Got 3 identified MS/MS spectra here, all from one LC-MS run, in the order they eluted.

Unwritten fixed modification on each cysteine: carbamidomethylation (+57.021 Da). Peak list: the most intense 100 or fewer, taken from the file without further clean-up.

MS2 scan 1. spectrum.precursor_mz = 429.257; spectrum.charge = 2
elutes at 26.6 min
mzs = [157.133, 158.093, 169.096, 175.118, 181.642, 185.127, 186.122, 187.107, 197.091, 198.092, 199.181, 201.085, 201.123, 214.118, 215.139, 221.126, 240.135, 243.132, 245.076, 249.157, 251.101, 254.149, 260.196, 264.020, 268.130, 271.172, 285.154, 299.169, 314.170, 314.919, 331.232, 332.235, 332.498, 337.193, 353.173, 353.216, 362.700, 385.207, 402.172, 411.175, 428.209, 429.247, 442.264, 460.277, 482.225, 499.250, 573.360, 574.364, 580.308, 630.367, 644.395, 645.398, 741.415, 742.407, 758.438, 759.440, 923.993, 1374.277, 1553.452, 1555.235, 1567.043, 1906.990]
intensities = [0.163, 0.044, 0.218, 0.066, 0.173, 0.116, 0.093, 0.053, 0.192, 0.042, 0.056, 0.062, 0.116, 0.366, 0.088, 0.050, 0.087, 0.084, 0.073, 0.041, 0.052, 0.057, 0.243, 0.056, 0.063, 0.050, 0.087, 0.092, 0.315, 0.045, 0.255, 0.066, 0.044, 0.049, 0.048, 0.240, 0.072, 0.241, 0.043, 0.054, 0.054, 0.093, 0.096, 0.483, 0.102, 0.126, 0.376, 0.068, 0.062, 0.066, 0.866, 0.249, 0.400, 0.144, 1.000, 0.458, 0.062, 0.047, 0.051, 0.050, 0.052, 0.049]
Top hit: VNALEALK (high, 99%)
Mods: none
Elemental formula: C38H68N10O12
Theoretical neutral mass: 856.5018 Da
Neutral mass: 856.499 Da
Order not fixed by the main ion series: L7-K8
Peaks accounted for: 157.13: int(AL-CO), 185.13: int(AL), 186.12: a2, 197.09: b2-NH3, 198.09: b2-NH3 iso1, 201.09: int(EA), 214.12: b2, 215.14: int(LE-CO), 243.13: int(LE), 260.20: y2, 268.13: b3-NH3, 285.15: b3, 299.17: int(NAL), 314.17: int(ALE), 331.23: y3, 332.24: y3 iso1, 385.21: int(ALEA), 428.21: int(NALE), 442.26: y4-H2O, 460.28: y4, 573.36: y5, 574.36: y5 iso1, 580.31: b6-H2O, 644.40: y6, 645.40: y6 iso1, 741.42: y7-NH3, 758.44: y7, 759.44: y7 iso1

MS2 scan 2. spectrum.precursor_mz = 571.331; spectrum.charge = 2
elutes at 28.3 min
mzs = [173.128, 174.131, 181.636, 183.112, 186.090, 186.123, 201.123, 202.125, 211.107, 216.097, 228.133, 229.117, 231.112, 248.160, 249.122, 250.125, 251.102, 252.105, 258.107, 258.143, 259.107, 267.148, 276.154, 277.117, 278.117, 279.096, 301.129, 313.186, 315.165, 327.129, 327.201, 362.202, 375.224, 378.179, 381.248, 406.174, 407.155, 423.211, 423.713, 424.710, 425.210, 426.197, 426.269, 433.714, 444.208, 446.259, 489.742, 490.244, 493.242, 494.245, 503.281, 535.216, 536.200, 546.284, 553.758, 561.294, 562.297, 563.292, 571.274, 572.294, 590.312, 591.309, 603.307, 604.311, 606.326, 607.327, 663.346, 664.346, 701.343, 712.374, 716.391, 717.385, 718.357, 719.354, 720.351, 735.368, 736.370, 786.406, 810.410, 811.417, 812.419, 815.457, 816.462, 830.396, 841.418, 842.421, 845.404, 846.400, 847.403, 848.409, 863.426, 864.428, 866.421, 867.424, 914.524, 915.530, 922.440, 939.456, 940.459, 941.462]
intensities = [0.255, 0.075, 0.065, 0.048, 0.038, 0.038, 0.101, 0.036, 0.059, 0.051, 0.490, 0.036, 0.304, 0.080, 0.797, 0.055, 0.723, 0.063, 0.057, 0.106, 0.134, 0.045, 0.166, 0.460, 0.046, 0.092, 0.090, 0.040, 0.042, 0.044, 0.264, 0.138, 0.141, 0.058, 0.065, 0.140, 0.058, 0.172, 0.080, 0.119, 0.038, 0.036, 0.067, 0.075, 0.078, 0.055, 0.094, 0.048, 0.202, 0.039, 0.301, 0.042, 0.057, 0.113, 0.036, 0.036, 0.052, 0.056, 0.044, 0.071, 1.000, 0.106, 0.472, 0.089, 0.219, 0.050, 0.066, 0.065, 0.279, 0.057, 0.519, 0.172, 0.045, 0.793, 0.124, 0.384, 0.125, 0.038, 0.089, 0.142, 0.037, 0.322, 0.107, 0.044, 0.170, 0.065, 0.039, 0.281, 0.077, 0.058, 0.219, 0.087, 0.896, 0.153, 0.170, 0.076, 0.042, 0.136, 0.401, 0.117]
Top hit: LNVVIGPTGSGK (high, 99%)
Mods: none
Elemental formula: C50H88N14O16
Theoretical neutral mass: 1140.6503 Da
Neutral mass: 1140.647 Da
Order not fixed by the main ion series: L1-N2, P7-K12
Peaks accounted for: 186.12: y2-H2O, 211.11: b2-NH3, 228.13: b2, 327.20: b3, 426.27: b4, 546.28: y6, 603.31: y7, 604.31: y7 iso1, 716.39: y8, 815.46: y9, 816.46: y9 iso1, 914.52: y10, 915.53: y10 iso1
Likely interfering peptide: DYQELMNTK [z=2] - 248.16: y2, 279.10: b2, 362.20: y3, 407.16: b3, 493.24: y4, 536.20: b4, 606.33: y5, 735.37: y6, 863.43: y7

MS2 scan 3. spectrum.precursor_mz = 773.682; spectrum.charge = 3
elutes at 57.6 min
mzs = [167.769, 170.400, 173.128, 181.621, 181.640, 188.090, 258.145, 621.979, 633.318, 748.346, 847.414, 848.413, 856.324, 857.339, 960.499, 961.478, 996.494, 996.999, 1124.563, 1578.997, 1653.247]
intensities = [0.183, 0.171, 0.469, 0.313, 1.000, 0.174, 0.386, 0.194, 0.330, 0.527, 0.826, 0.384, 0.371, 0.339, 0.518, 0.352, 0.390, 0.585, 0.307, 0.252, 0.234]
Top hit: YHDNYYPGWYLVDDTLER (fairly high, 90%)
Mods: none
Elemental formula: C108H143N25O33
Theoretical neutral mass: 2318.0280 Da
Neutral mass: 2318.024 Da
Order not fixed by the main ion series: Y1-Y6, P7-Y10, D14-R18
Peaks accounted for: 633.32: y5, 748.35: y6, 847.41: y7, 848.41: y7 iso1, 856.32: b6, 960.50: y8

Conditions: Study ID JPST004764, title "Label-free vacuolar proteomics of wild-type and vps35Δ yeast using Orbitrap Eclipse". Sample origin: Saccharomyces cerevisiae. Recorded for this sample: strain: BY4741; material: isolated vacuoles; genotype: vps35 deletion; time: stationary phase. Protein digestion was performed with trypsin. MS/MS on Orbitrap Eclipse, fragmentation by HCD.